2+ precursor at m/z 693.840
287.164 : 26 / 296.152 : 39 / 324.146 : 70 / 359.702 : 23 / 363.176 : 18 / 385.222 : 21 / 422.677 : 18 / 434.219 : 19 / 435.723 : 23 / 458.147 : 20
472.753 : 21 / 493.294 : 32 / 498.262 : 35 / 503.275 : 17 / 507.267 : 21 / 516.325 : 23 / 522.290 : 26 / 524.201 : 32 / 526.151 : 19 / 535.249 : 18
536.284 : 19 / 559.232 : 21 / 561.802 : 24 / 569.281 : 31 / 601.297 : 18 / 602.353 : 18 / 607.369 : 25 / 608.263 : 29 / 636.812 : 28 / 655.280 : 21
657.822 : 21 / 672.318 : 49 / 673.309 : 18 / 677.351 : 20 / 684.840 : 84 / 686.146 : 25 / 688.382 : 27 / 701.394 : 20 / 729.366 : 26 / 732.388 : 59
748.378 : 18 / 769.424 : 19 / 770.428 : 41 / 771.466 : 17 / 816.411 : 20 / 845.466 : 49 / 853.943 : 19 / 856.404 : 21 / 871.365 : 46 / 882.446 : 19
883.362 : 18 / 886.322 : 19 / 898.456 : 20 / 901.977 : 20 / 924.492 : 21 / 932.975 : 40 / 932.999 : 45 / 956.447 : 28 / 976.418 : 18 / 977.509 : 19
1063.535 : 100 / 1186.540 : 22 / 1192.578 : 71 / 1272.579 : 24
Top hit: H(+57.02)ESMISELEVR
Probability: 75%
Alternatives: (+57.02)-HESMISELEVR (prob. 15%)
Same sequence; the site is what is uncertain.
Species: Mus musculus; Precursor neutral mass: 1385.665 Da
Annotation, taking the likeliest candidate: y6 (732.388), y7 (845.466), y9 (1063.535), y10 (1192.578), b5 (655.280), b7 (871.365), y3-18 (385.222)

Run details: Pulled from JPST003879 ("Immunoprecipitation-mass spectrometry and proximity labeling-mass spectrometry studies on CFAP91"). Sample origin: Mus musculus. Enzyme: trypsin.